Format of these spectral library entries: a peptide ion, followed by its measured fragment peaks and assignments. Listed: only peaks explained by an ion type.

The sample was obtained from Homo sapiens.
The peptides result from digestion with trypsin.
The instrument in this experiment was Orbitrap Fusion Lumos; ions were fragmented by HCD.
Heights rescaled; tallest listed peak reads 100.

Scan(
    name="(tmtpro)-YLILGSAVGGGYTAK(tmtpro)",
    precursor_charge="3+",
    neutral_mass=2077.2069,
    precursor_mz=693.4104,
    mzs=np.array([136.0754, 305.2136, 451.3193, 468.2772, 522.3564, 581.3610, 623.4040, 786.4672, 807.5290, 843.4888, 864.5500, 900.5108, 933.5718, 939.5200, 951.5823, 957.5311, 1004.6091, 1022.6197, 1056.5996, 1121.6877]),
    intensities=np.array([36, 11, 95, 21, 94, 80, 100, 23, 59, 23, 31, 26, 53, 11, 40, 66, 30, 43, 11, 18]),
    annotation=["imm. Y", "tag ion", "y1", "b1", "y2", "b2", "y3", "y4", "b4", "y5", "b5", "y6", "b6-H2O", "y7-H2O", "b6", "y7", "b7-H2O", "b7", "y8", "b8"]
)
Reliability: 0.99

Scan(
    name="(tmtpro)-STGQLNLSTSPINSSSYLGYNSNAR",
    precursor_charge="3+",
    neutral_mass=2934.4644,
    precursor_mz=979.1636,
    mzs=np.array([136.0755, 175.1186, 183.1487, 200.1388, 202.0818, 211.1435, 228.1338, 297.1550, 315.1656, 325.1866, 360.1981, 392.2469, 412.2186, 447.2305, 493.2944, 550.3150, 561.2733, 650.3795, 678.3741, 724.3361, 763.4611, 781.3580, 791.4581, 888.4746, 894.4417, 905.5012, 990.5883, 1018.5842, 1057.5048, 1087.6055, 1105.6161, 1144.5370, 1188.6537, 1206.6636, 1231.5696, 1265.7030, 1275.6849, 1293.6965, 1300.5972, 1318.6017, 1415.6198, 1432.6434, 1433.6482, 1625.7546, 1642.7793, 1729.8160]),
    intensities=np.array([6, 9, 24, 6, 5, 7, 16, 6, 5, 18, 7, 12, 10, 13, 13, 10, 24, 7, 100, 13, 5, 78, 56, 5, 41, 67, 5, 38, 22, 6, 19, 29, 10, 12, 30, 5, 15, 23, 5, 26, 6, 28, 31, 7, 36, 8]),
    annotation=["imm. Y", "y1", "internal PI-CO", "internal LN-CO", "internal NS", "internal PI", "internal LN", "internal NLS-H2O", "internal NLS", "internal PIN", "y3", "b1", "internal SPIN", "y4", "b2", "b3", "y5", "a4", "b4", "y6", "a5", "y7", "b5", "b6-NH3", "y8", "b6", "a7", "b7", "y9", "b8-H2O", "b8", "y10", "b9-H2O", "b9", "y11", "a10", "b10-H2O", "b10", "y12-H2O", "y12", "y13-NH3", "y13", "y13 iso1", "y15-NH3", "y15", "y16"]
)
Reliability: 0.99

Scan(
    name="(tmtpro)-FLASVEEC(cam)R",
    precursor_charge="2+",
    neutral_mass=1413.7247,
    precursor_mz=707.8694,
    mzs=np.array([120.0808, 158.0922, 175.1187, 305.2142, 318.1228, 335.1493, 424.2882, 447.1653, 452.2834, 464.1918, 565.3673, 593.2348, 636.4042, 692.3023, 698.8645, 705.4261, 723.4361, 779.3347, 794.5097, 804.4938, 822.5043, 833.3442, 850.3715, 951.5466, 963.4554, 1080.5892]),
    intensities=np.array([14, 12, 33, 14, 32, 100, 22, 6, 49, 38, 31, 7, 34, 7, 13, 15, 42, 27, 8, 16, 20, 5, 36, 38, 52, 31]),
    annotation=["imm. F", "y1-NH3", "y1", "tag ion", "y2-NH3", "y2", "a1", "y3-NH3", "b1", "y3", "b2", "y4", "b3", "y5", "prec-H2O^2", "b4-H2O", "b4", "y6", "a5", "b5-H2O", "b5", "y7-NH3", "y7", "b6", "y8", "b7"]
)
Reliability: 0.99

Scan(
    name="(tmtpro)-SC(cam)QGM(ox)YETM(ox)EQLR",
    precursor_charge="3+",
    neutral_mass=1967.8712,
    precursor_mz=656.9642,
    mzs=np.array([136.0755, 175.1186, 265.1179, 288.2025, 293.1126, 305.2139, 346.6717, 392.2463, 416.2613, 524.2822, 534.2668, 545.3037, 552.2773, 628.3408, 652.3408, 680.3361, 692.3392, 720.3312, 729.3885, 737.3575, 775.3743, 793.3870, 820.3944, 858.4309, 867.3658, 884.3925, 904.4189, 922.4296, 1021.4941, 1085.4926, 1225.5525]),
    intensities=np.array([52, 22, 9, 14, 9, 8, 6, 32, 17, 10, 7, 24, 39, 18, 8, 25, 14, 14, 76, 100, 6, 48, 17, 50, 7, 41, 10, 32, 75, 30, 6]),
    annotation=["imm. Y", "y1", "internal YE-CO", "y2", "internal YE", "tag ion", "y5^2", "b1", "y3", "a2", "b2-H2O", "y4", "b2", "y5-CH4SO", "a3", "b3", "y5", "b4-NH3", "y6-CH4SO", "b4", "y6-H2O", "y6", "b5-CH4SO", "y7-CH4SO", "b5-NH3", "b5", "y7-H2O", "y7", "y8-CH4SO", "y8", "y10-CH4SO"]
)
Reliability: 0.99